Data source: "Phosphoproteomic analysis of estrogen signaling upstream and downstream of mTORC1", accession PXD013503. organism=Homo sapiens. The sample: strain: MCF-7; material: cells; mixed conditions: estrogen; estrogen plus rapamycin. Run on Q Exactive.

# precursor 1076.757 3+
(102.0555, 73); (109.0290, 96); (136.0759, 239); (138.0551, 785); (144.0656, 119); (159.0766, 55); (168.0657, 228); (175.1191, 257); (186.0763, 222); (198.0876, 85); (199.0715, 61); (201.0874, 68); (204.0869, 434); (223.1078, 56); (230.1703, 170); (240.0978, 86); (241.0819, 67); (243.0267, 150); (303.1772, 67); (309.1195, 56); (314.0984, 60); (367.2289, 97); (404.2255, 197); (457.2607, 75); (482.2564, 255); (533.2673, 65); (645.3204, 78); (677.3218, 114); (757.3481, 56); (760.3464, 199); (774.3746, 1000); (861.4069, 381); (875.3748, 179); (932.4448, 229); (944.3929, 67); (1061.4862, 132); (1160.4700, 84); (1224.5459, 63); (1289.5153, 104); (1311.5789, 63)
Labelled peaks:
- y1, 175.1191
- y2, 303.1772
- y3, 404.2255
- y4, 533.2673
- y6, 677.3218
- y7, 774.3746
- y8, 861.4069
- y9, 932.4448
- y10, 1061.4862
- y11, 1224.5459
- y12, 1311.5789
- b1, 367.2289
- b2, 482.2564
- b3, 645.3204
- b4, 760.3464
- b5, 875.3748
- y7-NH3, 757.3481
- b6-H3PO4, 944.3929
- b8-H3PO4, 1160.4700
- b9-H3PO4, 1289.5153
- int SA, 159.0766
- int AE, 201.0874
- E immonium, 102.0555
- Y immonium, 136.0759
- intact tag, 230.1703
Best candidate: [+229.1629]-HDYDDS[+79.9663]SEEQSAEDSYEASPGSETQR (prob. 0.45); or [+229.1629]-HDYDDSS[+79.9663]EEQSAEDSYEASPGSETQR (prob. 0.30); or [+229.1629]-HDYDDSSEEQS[+79.9663]AEDSYEASPGSETQR (prob. 0.20)
The doubt is over which residue is modified.
Source protein: RNA-binding protein 10 (RBM10, P98175)
Residues: 55-80
Protein's organism: Homo sapiens
Precursor neutral mass: 3227.249 Da